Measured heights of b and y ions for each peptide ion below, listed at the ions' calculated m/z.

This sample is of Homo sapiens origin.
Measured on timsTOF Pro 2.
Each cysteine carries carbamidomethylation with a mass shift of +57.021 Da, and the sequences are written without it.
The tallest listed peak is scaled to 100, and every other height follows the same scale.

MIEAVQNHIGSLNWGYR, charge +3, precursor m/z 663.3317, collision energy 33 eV
-----
• 245.1318;10 <b2>
• 374.1744;7 <b3>
• 395.2037;9 <y3>
• 445.2115;13 <b4>
• 448.2247;5 <y7^2>
• 462.2238;7 <b8^2>
• 533.2775;6 <y9^2>
• 544.2800;3 <b5>
• 547.2766;7 <b10^2>
• 581.2831;5 <y4>
• 601.8069;12 <y10^2>
• 647.3347;7 <b12^2>
• 658.8284;15 <y11^2>
• 672.3385;4 <b6>
• 695.3260;6 <y5>
• 722.8577;18 <y12^2>
• 772.3918;18 <y13^2>
• 786.3815;4 <b7>
• 797.3958;6 <b14^2>
• 807.9104;43 <y14^2>
• 808.4100;27 <y6>
• 872.4317;100 <y15^2>
• 895.4421;10 <y7>
• 907.4382;3 <b16^2>
• 923.4404;3 <b8>
• 928.9738;26 <y16^2>
• 952.4636;33 <y8>
• 1036.5244;3 <b9>
• 1065.5476;5 <y9>
• 1093.5459;2 <b10>
• 1180.5779;5 <b11>
• 1202.6066;1 <y10>
• 1293.6620;3 <b12>
• 1316.6494;5 <y11>
• 1407.7050;3 <b13>
• 1444.7080;3 <y12>
-----

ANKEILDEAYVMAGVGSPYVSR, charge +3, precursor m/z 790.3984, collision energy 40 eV
-----
• 262.1510;21 <y2>
• 314.1823;25 <b3>
• 354.6874;38 <y6^2>
• 361.2194;27 <y3>
• 443.2249;38 <b4>
• 457.2349;29 <b8^2>
• 461.2431;32 <y9^2>
• 492.7535;39 <b9^2>
• 496.7616;36 <y10^2>
• 524.2827;22 <y4>
• 556.3090;29 <b5>
• 562.2819;22 <y11^2>
• 574.2852;30 <b10^2>
• 621.3355;63 <y5>
• 623.8193;59 <b11^2>
• 669.3930;27 <b6>
• 689.3396;26 <b12^2>
• 708.3675;34 <y6>
• 724.8582;34 <b13^2>
• 753.3689;44 <b14^2>
• 765.3890;100 <y7>
• 784.4199;23 <b7>
• 793.3876;28 <y15^2>
• 831.4138;30 <b16^2>
• 864.4574;75 <y8>
• 907.4431;20 <y17^2>
• 913.4625;28 <b8>
• 921.4789;75 <y9>
• 923.4562;32 <b18^2>
• 984.4996;50 <b9>
• 992.5160;82 <y10>
• 1028.5065;16 <y19^2>
• 1123.5564;21 <y11>
• 1147.5630;43 <b10>
• 1149.5753;28 <y21^2>
• 1222.6249;24 <y12>
• 1246.6313;22 <b11>
• 1377.6719;11 <b12>
• 1385.6882;19 <y13>
-----

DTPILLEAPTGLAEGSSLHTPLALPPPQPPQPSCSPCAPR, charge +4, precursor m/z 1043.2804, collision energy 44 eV
-----
• 427.2187;83 <b4>
• 540.3028;64 <b5>
• 600.2922;59 <y5>
• 628.7792;77 <y11^2>
• 653.3868;42 <b6>
• 677.3055;88 <y12^2>
• 782.4294;100 <b7>
• 838.3876;83 <y15^2>
• 853.4666;93 <b8>
• 886.9140;54 <y16^2>
• 1031.4397;8 <y9>
• 1221.6725;71 <b12>
• 1353.6038;46 <y12>
-----

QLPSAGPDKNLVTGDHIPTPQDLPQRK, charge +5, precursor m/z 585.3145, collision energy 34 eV
-----
• 303.2139;87 <y2>
• 339.2027;52 <b3>
• 426.2347;53 <b4>
• 431.2725;54 <y3>
• 491.2774;27 <y8^2>
• 528.3253;100 <y4>
• 646.8697;68 <y11^2>
• 747.3834;85 <b15^2>
• 756.4363;71 <y6>
• 851.9472;60 <y15^2>
• 884.4948;82 <y7>
• 981.5476;42 <y8>
• 1179.6481;74 <y10>
-----

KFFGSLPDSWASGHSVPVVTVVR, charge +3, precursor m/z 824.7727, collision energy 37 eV
-----
• 276.1707;45 <b2>
• 478.3004;68 <y9^2>
• 567.2925;58 <b5>
• 573.3719;22 <y5>
• 654.3751;46 <y13^2>
• 680.3766;22 <b6>
• 747.4148;75 <y14^2>
• 759.3622;49 <b14^2>
• 769.4930;49 <y7>
• 790.9308;62 <y15^2>
• 802.8782;61 <b15^2>
• 852.4125;100 <b16^2>
• 868.5615;40 <y8>
• 892.4564;40 <b8>
• 896.9706;6 <y17^2>
• 950.4730;78 <b18^2>
• 953.5127;71 <y18^2>
• 955.5935;42 <y9>
• 1025.5394;44 <y20^2>
• 1092.6525;31 <y10>
• 1099.0736;59 <y21^2>
• 1100.0653;61 <b21^2>
• 1172.6079;62 <y22^2>
• 1236.6047;28 <b11>
• 1236.7059;42 <y12>
• 1307.7430;21 <y13>
• 1323.6368;76 <b12>
-----

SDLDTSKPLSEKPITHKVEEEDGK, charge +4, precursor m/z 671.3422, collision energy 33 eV
-----
• 431.1772;59 <b4>
• 467.2298;84 <y8^2>
• 532.2249;35 <b5>
• 535.7593;65 <y9^2>
• 586.2831;100 <y10^2>
• 619.2570;28 <b6>
• 642.8251;56 <y11^2>
• 691.3515;56 <y12^2>
• 706.2890;36 <y6>
• 747.3519;62 <b7>
• 755.3990;74 <y13^2>
• 805.3574;40 <y7>
• 863.4363;43 <y15^2>
• 933.4524;63 <y8>
• 968.5048;8 <y17^2>
• 1173.5634;68 <b11>
• 1381.6958;61 <y12>
-----